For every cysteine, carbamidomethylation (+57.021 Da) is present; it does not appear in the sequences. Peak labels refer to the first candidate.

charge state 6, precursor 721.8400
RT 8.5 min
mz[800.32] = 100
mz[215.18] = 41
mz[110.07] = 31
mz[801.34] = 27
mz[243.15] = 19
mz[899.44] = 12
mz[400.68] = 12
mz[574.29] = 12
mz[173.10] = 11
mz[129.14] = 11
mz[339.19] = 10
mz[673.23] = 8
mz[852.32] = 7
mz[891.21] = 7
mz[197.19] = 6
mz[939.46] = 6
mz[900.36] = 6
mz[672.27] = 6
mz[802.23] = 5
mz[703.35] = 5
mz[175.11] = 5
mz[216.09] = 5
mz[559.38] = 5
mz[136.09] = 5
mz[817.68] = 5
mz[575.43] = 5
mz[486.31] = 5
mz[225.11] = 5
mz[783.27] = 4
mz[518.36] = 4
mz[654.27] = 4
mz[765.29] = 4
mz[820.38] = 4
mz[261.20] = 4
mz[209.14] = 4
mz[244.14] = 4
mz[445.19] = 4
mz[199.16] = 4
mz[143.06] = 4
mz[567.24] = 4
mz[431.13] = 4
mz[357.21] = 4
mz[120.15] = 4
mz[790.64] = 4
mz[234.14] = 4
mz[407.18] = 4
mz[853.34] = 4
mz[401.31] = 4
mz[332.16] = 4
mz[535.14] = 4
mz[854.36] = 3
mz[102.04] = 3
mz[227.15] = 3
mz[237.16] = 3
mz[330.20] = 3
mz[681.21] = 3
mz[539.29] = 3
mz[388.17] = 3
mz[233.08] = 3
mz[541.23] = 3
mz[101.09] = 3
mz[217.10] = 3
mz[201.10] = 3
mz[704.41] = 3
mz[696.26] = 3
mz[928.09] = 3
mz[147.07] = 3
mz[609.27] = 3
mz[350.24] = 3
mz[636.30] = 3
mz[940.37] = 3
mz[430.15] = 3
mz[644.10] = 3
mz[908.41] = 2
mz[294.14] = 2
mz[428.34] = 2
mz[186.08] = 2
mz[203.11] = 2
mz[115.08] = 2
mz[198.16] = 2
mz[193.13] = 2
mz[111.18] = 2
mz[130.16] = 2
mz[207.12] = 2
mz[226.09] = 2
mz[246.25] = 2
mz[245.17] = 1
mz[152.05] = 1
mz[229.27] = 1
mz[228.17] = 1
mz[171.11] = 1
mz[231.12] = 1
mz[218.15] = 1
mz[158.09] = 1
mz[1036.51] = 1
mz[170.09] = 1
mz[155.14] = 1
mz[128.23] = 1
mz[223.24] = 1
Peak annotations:
  175.11 y1 +R
  445.19 y4 +QAA
  574.29 y5 +E
  703.35 y6 +E
  800.32 y7 +P
  400.68 y7^2
  899.44 y8 +V
  243.15 b2 +LE
  330.20 b3 +S
  672.27 b6 +IDN
  225.11 b2-18
  654.27 b6-18
  215.18 a2
  110.07 immonium H
  136.09 immonium Y
  704.41 y6+i
  801.34 y7+i
  900.36 y8+i
Matches: {"LESIDNHSSTGGQSDQGYGSKDELIKDDAEIHVPEEQAAR": "highly likely"}
Modifications: none | Formula: C179H281N53O72 | Calculated mass: 4324.9956 Da | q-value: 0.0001 | Neutral mass: 4324.996 Da | Residues whose order the peaks leave open: L1-E2, I4-N6, H7-H32, Q37-A39

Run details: Digestion protease: trypsin. Acquisition instrument: Orbitrap Fusion Lumos. Fragment tolerance: 0.5 m/z.